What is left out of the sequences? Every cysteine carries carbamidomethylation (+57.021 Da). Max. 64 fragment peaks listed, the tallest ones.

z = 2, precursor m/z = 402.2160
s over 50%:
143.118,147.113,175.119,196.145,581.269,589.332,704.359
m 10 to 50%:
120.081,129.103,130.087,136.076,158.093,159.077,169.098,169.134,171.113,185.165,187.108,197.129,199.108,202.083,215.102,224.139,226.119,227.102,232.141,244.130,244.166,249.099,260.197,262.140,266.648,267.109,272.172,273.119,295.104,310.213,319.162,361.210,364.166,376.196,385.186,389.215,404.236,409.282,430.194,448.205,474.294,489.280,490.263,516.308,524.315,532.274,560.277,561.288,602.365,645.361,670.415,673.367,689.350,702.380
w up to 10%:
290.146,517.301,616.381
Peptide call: VDVTVDR
Assignment confidence: secure
Modified residues: none; Formula: C33H58N10O13; Precursor error: -1.3 ppm; Intensity explained: 23%; Bond coverage: 6 of 6; Order not shown by the fragments: none
Interpreted peaks: 175.119 (y1), 290.146 (y2), 389.215 (y3), 490.263 (y4), 589.332 (y5), 704.359 (y6), 215.102 (b2), 158.093 (y1-17), 273.119 (y2-17), 187.108 (a2)

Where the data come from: The biological source of the sample is Moorella thermoacetica ATCC 39073. Recorded for this sample: strain: ATCC 39073. Proteins were digested with trypsin. Measured on Orbitrap Fusion Lumos (HCD).